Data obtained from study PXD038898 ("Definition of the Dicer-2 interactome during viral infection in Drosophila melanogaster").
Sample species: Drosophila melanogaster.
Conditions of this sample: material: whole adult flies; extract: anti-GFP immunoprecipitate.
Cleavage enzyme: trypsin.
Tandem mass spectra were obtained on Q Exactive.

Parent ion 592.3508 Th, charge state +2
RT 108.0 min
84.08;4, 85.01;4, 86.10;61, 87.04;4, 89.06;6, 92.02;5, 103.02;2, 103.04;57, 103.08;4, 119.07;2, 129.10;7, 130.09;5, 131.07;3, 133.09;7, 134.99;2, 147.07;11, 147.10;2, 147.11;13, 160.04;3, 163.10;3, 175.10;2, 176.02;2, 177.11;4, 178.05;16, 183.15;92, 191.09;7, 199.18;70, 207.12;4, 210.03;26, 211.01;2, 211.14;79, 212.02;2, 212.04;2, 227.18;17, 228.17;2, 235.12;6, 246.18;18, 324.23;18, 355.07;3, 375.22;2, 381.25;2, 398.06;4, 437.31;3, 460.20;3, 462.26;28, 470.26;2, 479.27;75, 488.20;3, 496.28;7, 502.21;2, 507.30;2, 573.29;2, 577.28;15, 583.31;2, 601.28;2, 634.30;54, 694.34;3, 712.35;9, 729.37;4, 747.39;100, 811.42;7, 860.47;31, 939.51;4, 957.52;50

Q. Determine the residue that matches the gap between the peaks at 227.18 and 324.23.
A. The step is 97.05; proline (P) has residue mass 97.05 and matches it.

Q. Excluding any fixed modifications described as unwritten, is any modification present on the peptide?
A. Yes (deamidation on N7).

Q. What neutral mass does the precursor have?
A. Computed: 1182.687 Da. Method: (m/z − 1.00728) × 2.

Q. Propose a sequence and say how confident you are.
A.
  LIPLLGN[Deamidated]SEVK, probability 0.99

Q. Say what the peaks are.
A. 84.08 is immonium K-NH3 | 86.10 is immonium L/I | 129.10 is y1-H2O | 130.09 is y1-NH3 | 147.11 is y1 | 183.15 is internal IP-CO | 199.18 is a2 | 211.14 is internal IP | 227.18 is b2 | 246.18 is y2 | 324.23 is b3 | 375.22 is y3 | 381.25 is internal PLLG | 437.31 is b4 | 462.26 is y4 | 470.26 is y9-H2O^2 | 479.27 is y9^2 | 496.28 is internal PLLGN[Deamidated] | 577.28 is y5 | 583.31 is internal PLLGN[Deamidated]S | 634.30 is y6 | 729.37 is y7-H2O | 747.39 is y7 | 860.47 is y8 | 939.51 is y9-H2O | 957.52 is y9

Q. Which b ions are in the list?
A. b2, b3 and b4.

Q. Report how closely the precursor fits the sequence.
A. +0.9 ppm, based on a calculated m/z of 592.3503.